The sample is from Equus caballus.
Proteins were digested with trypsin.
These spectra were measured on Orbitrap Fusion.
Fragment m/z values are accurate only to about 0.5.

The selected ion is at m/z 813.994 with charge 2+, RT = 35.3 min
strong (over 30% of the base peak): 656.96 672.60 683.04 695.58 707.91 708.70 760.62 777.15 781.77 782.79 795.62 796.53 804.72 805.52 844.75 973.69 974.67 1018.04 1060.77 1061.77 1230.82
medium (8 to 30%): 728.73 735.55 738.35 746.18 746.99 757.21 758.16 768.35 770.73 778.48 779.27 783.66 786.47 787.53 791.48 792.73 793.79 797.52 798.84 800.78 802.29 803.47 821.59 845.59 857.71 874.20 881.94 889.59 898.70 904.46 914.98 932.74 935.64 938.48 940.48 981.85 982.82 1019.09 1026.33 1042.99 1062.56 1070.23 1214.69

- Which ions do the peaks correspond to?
  y13^2 672.60; y9 973.69; y10 1060.77; y12 1230.82

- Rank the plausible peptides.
  - LGLLGLSNTLAIEGKK | very high, 99%

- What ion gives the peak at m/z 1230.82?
  The ion at m/z 1230.82 is y12, corresponding to the last 12 residues (GLSNTLAIEGKK), charge 1+.